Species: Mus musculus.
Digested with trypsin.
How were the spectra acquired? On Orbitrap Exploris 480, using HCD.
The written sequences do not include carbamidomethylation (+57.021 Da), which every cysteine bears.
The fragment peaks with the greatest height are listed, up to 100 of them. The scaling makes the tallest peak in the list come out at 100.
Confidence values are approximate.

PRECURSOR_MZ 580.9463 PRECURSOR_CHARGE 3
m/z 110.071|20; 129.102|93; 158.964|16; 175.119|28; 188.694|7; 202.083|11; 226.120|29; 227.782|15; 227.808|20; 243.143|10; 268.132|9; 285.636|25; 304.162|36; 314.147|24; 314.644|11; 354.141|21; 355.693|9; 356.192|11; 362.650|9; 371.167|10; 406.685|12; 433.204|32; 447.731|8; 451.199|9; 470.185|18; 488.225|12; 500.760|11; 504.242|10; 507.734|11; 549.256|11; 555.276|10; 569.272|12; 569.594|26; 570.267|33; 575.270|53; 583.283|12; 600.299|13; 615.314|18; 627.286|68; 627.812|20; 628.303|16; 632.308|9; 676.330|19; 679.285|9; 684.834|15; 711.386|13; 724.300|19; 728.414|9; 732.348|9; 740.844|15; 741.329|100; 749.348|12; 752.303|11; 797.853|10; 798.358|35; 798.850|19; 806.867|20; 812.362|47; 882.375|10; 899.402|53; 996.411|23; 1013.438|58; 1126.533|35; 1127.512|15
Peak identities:
y1	175.12
y2	304.16
y3	433.20
y4	570.27
y4++	285.64
y5	627.29
y5++	314.15
y6	741.33
y6++	371.17
y7	812.36
y7++	406.69
y8	899.40
y9	1013.44
y10	1126.53
y11++	627.81
y12++	684.83
y13++	749.35
y14++	806.87
b5	615.31
b9++	500.76
y6-NH3	724.30
y6-NH3++	362.65
y8-NH3	882.38
y9-NH3	996.41
y12-NH3++	676.33
y13-NH3++	740.84
y14-H2O++	797.85
y14-NH3++	798.36
b2-H2O	226.12
b4-NH3	470.19
b6-H2O++	355.69
b6-NH3++	356.19
b10-NH3++	549.26
parent-NH3+++	575.27
internal-NS	202.08
internal-NK	243.14
imm H	110.07
Candidate: KDENKLNSANGHEER 0.99
Modified residues: none
Elemental formula: C69H113N25O28
Calculated mass: 1739.8187 Da
Matched intensity: 69%
Bond coverage: 14 of 14
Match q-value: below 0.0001
From protein: RNA-binding protein 39 (Rbm39, Q8VH51)
Protein's organism: Mus musculus
Residues whose order the peaks leave open: none